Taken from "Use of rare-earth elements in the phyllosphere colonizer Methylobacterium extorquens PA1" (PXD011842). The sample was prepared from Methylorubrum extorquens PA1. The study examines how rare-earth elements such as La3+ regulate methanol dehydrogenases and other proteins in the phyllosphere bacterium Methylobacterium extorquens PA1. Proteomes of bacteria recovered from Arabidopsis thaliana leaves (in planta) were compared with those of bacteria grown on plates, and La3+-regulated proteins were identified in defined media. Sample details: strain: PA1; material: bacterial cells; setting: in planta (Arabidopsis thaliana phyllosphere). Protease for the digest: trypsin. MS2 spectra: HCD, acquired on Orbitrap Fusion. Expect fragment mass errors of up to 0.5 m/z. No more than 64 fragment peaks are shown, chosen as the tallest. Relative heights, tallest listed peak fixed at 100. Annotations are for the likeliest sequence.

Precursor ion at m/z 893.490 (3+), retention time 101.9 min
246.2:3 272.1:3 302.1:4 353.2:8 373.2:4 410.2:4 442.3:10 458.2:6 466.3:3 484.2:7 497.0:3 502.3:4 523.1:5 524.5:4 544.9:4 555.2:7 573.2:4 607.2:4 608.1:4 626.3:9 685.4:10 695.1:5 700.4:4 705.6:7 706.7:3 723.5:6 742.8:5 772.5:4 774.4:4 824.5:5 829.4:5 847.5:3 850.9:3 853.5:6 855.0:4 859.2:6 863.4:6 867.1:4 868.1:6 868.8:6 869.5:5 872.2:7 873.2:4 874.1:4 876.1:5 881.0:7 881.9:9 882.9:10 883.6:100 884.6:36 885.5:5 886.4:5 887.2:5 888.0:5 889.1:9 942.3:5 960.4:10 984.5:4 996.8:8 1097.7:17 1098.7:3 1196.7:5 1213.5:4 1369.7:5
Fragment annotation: 246.2 y2+; 302.1 b3+; 373.2 b4+; 442.3 y9++; 458.2 y4+; 484.2 b5-H2O+; 502.3 b5+; 555.2 b6-H2O+; 573.2 b6+; 626.3 b7-H2O+; 685.4 y7+; 772.5 b8+; 829.4 b9+; 883.6 y9+; 884.6 y9+ isotope; 942.3 b10-H2O+; 960.4 b10+; 1097.7 y11+; 1098.7 y11+ isotope; 1196.7 y12+; 1213.5 b13+; 1369.7 b15+
Sequence: SVDAEAAQGMPGVVGIVTIPTGVAVIAR
Confidence in the match: almost certain
Next best: none found
Modified residues: none | Molecular formula: C117H200N32O37S | Theoretical neutral mass: 2677.4473 Da | Measured neutral mass: 2677.448 Da